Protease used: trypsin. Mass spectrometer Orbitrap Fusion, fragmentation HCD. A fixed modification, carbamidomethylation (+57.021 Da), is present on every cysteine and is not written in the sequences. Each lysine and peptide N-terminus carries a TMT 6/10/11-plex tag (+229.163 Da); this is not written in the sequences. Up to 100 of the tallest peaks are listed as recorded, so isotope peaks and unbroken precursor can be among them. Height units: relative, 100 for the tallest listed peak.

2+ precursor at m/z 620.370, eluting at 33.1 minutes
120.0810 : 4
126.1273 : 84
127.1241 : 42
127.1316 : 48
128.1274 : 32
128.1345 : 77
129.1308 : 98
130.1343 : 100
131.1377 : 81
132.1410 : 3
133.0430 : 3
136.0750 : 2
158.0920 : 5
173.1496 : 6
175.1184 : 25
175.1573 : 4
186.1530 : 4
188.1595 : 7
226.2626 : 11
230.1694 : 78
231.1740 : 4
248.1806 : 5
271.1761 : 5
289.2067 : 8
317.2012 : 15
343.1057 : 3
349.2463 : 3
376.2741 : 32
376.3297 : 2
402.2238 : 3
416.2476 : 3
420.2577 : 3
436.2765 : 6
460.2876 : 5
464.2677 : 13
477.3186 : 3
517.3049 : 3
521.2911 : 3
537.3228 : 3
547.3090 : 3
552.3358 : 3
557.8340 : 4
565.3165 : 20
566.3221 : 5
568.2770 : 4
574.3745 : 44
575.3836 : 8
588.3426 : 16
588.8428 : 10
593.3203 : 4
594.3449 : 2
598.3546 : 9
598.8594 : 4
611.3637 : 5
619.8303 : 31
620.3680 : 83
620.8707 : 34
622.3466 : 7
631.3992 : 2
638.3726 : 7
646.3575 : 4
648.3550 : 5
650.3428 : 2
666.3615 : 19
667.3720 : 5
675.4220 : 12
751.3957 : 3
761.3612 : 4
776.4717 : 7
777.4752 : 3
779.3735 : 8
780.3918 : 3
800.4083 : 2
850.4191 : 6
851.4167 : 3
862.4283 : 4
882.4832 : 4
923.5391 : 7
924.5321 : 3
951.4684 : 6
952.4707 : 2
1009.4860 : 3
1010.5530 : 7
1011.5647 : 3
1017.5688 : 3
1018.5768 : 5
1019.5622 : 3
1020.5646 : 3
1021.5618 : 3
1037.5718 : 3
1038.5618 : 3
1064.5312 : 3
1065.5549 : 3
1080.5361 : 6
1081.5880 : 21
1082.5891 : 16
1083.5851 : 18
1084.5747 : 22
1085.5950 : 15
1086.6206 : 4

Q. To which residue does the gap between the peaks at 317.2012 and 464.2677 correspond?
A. The two peaks differ by 147.0665; this matches phenylalanine (F), residue mass 147.0684.

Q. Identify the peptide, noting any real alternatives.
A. SFTTPTK, probability 99%

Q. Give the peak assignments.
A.
120.0810	immonium F
126.1273	reporter
127.1241	reporter
127.1316	reporter
128.1274	reporter
128.1345	reporter
129.1308	reporter
130.1343	reporter
131.1377	reporter
132.1410	reporter isotope
230.1694	cleaved tag
231.1740	cleaved tag isotope
289.2067	a1+
317.2012	b1+
376.2741	y1+
436.2765	a2+
464.2677	b2+
477.3186	y2+
537.3228	a3+
547.3090	b3-H2O+
565.3165	b3+
566.3221	b3+ isotope
574.3745	y3+
611.3637	p-H2O++
620.3680	p++
620.8707	p++ isotope
638.3726	a4+
648.3550	b4-H2O+
666.3615	b4+
675.4220	y4+
776.4717	y5+
777.4752	y5+ isotope
923.5391	y6+

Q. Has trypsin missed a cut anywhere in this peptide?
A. No.